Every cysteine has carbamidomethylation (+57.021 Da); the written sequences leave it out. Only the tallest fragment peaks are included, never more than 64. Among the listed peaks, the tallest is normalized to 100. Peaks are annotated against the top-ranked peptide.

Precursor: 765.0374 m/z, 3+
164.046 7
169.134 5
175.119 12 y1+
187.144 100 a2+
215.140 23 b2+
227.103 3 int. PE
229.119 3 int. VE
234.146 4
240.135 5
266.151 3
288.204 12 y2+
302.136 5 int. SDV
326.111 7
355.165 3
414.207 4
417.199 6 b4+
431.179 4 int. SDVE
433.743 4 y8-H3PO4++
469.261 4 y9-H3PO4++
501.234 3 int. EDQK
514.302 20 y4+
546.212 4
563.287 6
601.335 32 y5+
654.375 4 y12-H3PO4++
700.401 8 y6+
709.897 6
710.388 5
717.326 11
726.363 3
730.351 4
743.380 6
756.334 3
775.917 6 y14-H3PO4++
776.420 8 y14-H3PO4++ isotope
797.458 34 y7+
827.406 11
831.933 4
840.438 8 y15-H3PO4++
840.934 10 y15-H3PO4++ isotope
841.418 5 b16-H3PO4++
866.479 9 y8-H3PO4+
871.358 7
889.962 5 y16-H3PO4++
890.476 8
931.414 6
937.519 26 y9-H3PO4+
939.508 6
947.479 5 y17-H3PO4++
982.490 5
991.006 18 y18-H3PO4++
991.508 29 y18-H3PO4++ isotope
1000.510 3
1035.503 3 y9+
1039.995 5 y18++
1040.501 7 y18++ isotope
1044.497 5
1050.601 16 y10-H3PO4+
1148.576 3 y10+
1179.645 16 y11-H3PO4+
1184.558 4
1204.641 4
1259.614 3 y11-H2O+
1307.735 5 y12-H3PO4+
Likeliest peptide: TLSDVEDQKELAS(+79.97)PVSPELR
Reliability: near certain, 99%
Other contenders: none close
Chemical formula: C94H158N25O39P
Monoisotopic mass: 2292.0886 Da
Explained intensity: 75%
Backbone bonds with an ion: 10 of 19
Source protein: E3 ubiquitin-protein ligase UBR4 (Ubr4, A2AN08)
Protein positions: 166-185
Organism: Mus musculus

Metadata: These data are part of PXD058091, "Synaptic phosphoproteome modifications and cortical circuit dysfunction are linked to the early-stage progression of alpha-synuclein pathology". Source species: Mus musculus. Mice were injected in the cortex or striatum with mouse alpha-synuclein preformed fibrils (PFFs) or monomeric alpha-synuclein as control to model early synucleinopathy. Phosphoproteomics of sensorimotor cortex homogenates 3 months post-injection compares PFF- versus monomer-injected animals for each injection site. The sample: strain: C57; material: sensorimotor cortex homogenate; treatment: monomeric alpha-synuclein (control); time: 3 months post-injection; extract: phosphopeptide enrichment (PolyMAC). Enzymatic digestion was performed using trypsin. These are HCD spectra acquired on Orbitrap Fusion Lumos.